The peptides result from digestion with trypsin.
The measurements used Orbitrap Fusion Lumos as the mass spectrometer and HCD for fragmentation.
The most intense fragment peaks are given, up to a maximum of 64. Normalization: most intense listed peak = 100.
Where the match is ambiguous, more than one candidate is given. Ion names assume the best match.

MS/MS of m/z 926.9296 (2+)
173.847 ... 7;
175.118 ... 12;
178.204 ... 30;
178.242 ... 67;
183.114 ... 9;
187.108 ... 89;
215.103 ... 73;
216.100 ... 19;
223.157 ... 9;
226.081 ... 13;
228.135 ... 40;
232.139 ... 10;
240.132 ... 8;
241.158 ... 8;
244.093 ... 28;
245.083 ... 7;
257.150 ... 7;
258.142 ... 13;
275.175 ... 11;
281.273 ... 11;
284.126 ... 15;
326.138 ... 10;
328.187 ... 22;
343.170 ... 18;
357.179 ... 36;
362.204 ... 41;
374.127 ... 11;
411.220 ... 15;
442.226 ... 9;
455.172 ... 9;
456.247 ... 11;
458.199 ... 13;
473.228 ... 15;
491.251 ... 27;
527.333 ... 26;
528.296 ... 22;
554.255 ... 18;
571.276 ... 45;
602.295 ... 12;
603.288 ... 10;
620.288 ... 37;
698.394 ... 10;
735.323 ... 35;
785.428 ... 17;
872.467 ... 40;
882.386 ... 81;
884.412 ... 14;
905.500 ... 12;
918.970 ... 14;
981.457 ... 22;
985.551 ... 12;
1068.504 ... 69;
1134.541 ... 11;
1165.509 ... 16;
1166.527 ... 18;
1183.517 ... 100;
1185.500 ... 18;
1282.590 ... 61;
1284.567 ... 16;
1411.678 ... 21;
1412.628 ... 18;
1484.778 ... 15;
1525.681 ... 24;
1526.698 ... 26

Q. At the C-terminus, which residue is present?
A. Lysine, written K.

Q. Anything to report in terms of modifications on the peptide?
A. Yes, deamidation on N1.

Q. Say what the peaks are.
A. 187.108 = a2, 215.103 = b2, 258.142 = y2-17, 275.175 = y2, 328.187 = b3, 357.179 = int LNE, 362.204 = y3, 442.226 = b4, 456.247 = int VLNE, 554.255 = b5-17, 571.276 = b5, 981.457 = y8, 1068.504 = y9, 1165.509 = y10-18, 1183.517 = y10, 1282.590 = y11, 1525.681 = y13

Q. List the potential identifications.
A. N[+0.9840]VLNEVDSIFDEDSQK (95%)

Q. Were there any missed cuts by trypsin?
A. Missed sites: 0.